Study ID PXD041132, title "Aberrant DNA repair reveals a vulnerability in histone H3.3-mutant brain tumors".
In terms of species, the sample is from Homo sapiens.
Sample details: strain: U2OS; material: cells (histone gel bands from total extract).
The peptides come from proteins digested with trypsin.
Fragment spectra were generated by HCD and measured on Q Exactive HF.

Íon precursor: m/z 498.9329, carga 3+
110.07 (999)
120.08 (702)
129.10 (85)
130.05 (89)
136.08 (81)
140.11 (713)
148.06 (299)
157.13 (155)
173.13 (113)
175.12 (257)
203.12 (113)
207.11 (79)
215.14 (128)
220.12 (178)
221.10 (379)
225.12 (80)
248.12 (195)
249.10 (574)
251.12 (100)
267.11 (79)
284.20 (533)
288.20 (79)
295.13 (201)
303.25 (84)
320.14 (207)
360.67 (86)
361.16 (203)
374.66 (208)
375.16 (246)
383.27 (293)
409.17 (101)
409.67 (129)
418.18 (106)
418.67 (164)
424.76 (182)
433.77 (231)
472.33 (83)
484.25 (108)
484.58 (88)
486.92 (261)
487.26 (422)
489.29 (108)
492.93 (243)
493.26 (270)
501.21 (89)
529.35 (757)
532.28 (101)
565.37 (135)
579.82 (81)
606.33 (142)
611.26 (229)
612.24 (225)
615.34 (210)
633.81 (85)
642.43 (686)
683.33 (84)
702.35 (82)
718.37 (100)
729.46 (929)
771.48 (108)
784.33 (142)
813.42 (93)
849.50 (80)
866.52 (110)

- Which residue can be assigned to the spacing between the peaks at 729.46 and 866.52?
  The distance between the peaks is 137.06, which fits the residue mass of histidine (H), 137.06.

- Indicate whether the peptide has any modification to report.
  Yes. The peptide carries the following: propionylation on K10.

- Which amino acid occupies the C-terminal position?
  The residue is arginine (R).

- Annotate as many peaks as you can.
  175.12 [y1], 288.20 [y2], 472.33 [y3], 529.35 [y4], 642.43 [y5], 729.46 [y6], 866.52 [y7], 433.77 [y7++], 579.82 [y9++], 615.34 [y10++], 849.50 [y7-NH3], 424.76 [y7-H2O++], 606.33 [y10-H2O++], 248.12 [b2-H2O], 249.10 [b2-NH3], 320.14 [b3-NH3], 611.26 [b5-H2O], 612.24 [b5-NH3], 374.66 [b6-H2O++], 375.16 [b6-NH3++], 418.18 [b7-H2O++], 418.67 [b7-NH3++], 492.93 [p-H2O+++], 493.26 [p-NH3+++], 267.11 [internal-EH], 501.21 [internal-HAYE], 110.07 [imm(H)], 136.08 [imm(Y)]

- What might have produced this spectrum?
  QHAYEHSLGK[Propionyl]LR
Estimated confidence: good, 90%

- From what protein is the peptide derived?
  Perilipin-3 (PLIN3, O60664), residues 248 to 259.

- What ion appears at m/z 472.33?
  m/z 472.33 is assigned as y3, that is, the last 3 residues (KLR), charge 1+.

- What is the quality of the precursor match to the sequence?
  The computed m/z is 498.9319; the error is therefore +2.0 ppm.